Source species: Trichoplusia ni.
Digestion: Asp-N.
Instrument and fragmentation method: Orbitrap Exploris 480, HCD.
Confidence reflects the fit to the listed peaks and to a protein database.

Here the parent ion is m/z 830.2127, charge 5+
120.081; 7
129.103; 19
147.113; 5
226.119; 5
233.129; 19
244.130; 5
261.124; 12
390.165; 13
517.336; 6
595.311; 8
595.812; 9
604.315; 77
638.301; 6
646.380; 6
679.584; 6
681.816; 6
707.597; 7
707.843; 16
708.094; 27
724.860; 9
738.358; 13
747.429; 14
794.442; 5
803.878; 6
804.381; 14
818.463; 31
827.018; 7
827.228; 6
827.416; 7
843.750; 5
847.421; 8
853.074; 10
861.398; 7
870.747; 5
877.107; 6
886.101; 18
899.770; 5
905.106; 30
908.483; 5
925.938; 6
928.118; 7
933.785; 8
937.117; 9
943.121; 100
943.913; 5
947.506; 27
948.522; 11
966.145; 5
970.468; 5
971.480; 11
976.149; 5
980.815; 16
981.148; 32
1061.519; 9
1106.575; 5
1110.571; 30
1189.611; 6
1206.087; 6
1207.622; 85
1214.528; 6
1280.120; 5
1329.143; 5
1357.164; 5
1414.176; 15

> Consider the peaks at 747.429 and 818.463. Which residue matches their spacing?
A residue mass of 71.037, that of alanine (A), matches the observed gap of 71.034.

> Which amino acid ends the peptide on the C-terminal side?
It is lysine (K).

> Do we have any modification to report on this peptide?
Yes, the peptide bears acetylation on the N-terminus.

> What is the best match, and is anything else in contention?
(ac)-MDKSKEKEEQSIMDKSMRSVFVGNIPYEATEEKLK
Confidence in the match: 98%

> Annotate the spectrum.
ion	m/z
b24^3	943.121
y10	1207.622
y10^2	604.315
b25^3+i	981.148
y7	818.463
y9	1110.571
b23^3	905.106
y8	947.506
internal-PY-CO	233.129
y1-H2O	129.103
b22^3	886.101
b25^3	980.815
b24^2	1414.176
y6	747.429
b12^2	738.358
internal-PYE	390.165
internal-PY	261.124
b21^3	853.074
y10-H2O^2+i	595.812
y10-H2O^2	595.311
b14^2	861.398
immonium F	120.081
b10^2	638.301
b11^2	681.816
y10-H2O	1189.611
y5	646.380
b13^2	803.878
y4	517.336
y1	147.113
internal-DK	244.130
b23^2	1357.164